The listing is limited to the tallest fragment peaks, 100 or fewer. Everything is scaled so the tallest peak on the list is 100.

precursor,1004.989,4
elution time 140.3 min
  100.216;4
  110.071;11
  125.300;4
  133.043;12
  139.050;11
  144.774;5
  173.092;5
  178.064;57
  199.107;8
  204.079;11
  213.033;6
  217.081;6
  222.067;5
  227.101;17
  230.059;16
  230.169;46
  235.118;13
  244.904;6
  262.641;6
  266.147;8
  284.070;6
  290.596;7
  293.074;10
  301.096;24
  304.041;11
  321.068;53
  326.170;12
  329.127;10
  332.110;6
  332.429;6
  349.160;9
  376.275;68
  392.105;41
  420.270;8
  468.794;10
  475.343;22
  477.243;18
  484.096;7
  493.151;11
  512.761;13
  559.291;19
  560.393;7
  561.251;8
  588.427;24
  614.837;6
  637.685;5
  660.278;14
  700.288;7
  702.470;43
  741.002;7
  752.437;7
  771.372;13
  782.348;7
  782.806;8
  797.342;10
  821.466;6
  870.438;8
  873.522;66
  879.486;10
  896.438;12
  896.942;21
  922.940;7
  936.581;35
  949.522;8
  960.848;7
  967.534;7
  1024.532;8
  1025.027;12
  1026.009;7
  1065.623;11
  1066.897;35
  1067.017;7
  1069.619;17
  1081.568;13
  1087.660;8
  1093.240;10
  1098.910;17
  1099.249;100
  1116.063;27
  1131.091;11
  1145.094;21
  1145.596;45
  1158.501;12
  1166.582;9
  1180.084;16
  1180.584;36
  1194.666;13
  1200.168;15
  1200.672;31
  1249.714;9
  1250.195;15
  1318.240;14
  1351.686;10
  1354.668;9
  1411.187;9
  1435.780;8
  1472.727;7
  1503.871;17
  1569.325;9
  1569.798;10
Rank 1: C[Carbamidomethyl]C[Carbamidomethyl]ATDDPPAC[Carbamidomethyl]YAHVFDEFK[TMT6plex]PLVEEPHNLVK[TMT6plex]
Estimated probability: 0.99
Lower-ranked matches: n/a
Modifications: carbamidomethylation on C1, carbamidomethylation on C2, carbamidomethylation on C10, a TMT 6/10/11-plex tag on K19 and a TMT 6/10/11-plex tag on K30 | Explained intensity: 37% | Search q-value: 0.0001 | Protein's organism: Felis catus | Residues whose order the peaks leave open: P7-A12, F15-K19, P20-V22
Ions assigned:
- y1, 376.275
- y2, 475.343
- y3, 588.427
- y4, 702.470
- y5^2, 420.270
- y6, 936.581
- y6^2, 468.794
- y7, 1065.623
- y8, 1194.666
- y11, 1503.871
- y11^2, 752.437
- y16^2, 1200.168
- y17^2, 1249.714
- y18^2, 1318.240
- y24^3, 1098.910
- b2, 321.068
- b3, 392.105
- b4, 493.151
- a1, 133.043
- a2, 293.074
- internal PPA, 266.147
- internal PAC[Carbamidomethyl], 329.127
- internal TDD, 332.110
- internal PHN, 349.160
- internal PPAC[Carbamidomethyl]YA, 660.278
- internal PAC[Carbamidomethyl]YAH, 700.288
- immonium H, 110.071
- whole tag, 230.169
- y16^2 13C, 1200.672

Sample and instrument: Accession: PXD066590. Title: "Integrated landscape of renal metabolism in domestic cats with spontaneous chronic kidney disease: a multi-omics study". The analysed material came from Felis catus. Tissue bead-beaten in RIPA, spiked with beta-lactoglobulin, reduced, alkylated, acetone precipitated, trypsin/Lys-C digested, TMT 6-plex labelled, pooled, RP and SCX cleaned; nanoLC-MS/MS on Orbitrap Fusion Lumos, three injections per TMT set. Sample details: material: kidney cortex. Digestion: trypsin. Note that the instrument was Orbitrap Fusion Lumos.